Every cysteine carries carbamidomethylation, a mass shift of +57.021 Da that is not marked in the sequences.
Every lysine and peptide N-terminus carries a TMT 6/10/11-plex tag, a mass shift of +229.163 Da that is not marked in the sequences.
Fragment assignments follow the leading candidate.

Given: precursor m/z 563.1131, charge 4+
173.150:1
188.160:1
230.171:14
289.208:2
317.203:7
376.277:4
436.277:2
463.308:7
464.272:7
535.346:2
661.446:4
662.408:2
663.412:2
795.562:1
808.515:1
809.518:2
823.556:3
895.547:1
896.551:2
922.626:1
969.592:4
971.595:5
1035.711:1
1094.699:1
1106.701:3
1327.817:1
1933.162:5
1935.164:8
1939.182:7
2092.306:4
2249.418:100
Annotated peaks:
- 230.171: intact tag
- 376.277: y1
- 795.562: a3
- 823.556: b3
- 922.626: b4
- 1035.711: b5
- 1327.817: y7
First choice: KVHVIFNYKGK
Probability: 90%
Could also be: none in contention
Chemical formula: C96[13C]16H181N21[15N]4O22
Theoretical neutral mass: 2248.4231 Da
Precursor mass error: +0.1 ppm
Bond coverage: 4 of 10
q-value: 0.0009
From protein: Calreticulin (CALR, P27797)
Position in protein: 143-153
Protein's organism: Homo sapiens
Neutral mass: 2248.423 Da
Order taken from the database: K1-H3, F6-G10

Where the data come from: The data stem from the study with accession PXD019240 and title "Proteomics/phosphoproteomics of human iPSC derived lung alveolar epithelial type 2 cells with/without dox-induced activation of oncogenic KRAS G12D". Origin (species): Homo sapiens. Sample conditions: strain: iPSC line with NKX2-1 GFP and SFTPC tdTomato reporters; material: iPSC-derived alveolar epithelial type 2 cells; genotype: doxycycline-inducible KRAS G12D in AAVS1; extract: whole proteome; tmt mix: doxycycline vs vehicle. Enzyme: trypsin. Spectra from Q Exactive HF-X. Fragments with a clear isotope pattern were recalculated as singly charged ions.